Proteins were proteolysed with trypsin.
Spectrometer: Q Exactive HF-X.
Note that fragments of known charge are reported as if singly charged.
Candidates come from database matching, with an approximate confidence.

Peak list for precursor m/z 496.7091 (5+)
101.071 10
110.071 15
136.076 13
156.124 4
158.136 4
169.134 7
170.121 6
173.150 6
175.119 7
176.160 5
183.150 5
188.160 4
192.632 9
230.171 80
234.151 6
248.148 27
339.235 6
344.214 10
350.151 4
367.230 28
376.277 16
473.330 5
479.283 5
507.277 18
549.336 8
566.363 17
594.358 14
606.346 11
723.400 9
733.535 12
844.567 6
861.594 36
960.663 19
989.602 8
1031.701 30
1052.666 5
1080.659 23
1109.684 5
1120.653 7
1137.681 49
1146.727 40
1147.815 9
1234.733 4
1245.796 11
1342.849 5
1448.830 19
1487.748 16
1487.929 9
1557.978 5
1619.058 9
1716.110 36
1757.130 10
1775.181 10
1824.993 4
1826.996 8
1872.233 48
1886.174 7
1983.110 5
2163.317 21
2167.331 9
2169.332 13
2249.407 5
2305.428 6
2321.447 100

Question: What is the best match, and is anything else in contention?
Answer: (tmt)-HQVEK(tmt)GPVDAVQK(tmt)K(tmt) [99%]

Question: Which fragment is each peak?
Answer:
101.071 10 imm. Q
110.071 15 imm. H
136.076 13 none
156.124 4 none
158.136 4 none
169.134 7 none
170.121 6 none
173.150 6 none
175.119 7 none
176.160 5 none
183.150 5 none
188.160 4 none
192.632 9 none
230.171 80 intact tag
234.151 6 none
248.148 27 b2²⁺
339.235 6 a1
344.214 10 none
350.151 4 none
367.230 28 b1
376.277 16 y1
473.330 5 none
479.283 5 none
507.277 18 none
549.336 8 none
566.363 17 a3
594.358 14 b3
606.346 11 none
723.400 9 b4
733.535 12 y2
844.567 6 y3-NH3
861.594 36 y3
960.663 19 y4
989.602 8 none
1031.701 30 y5
1052.666 5 a5
1080.659 23 b5
1109.684 5 a6
1120.653 7 b6-NH3
1137.681 49 b6
1146.727 40 y6
1147.815 9 none
1234.733 4 b7
1245.796 11 y7
1342.849 5 y8
1448.830 19 b9
1487.748 16 none
1487.929 9 none
1557.978 5 none
1619.058 9 none
1716.110 36 none
1757.130 10 y10
1775.181 10 none
1824.993 4 none
1826.996 8 none
1872.233 48 none
1886.174 7 y11
1983.110 5 none
2163.317 21 none
2167.331 9 none
2169.332 13 none
2249.407 5 none
2305.428 6 none
2321.447 100 none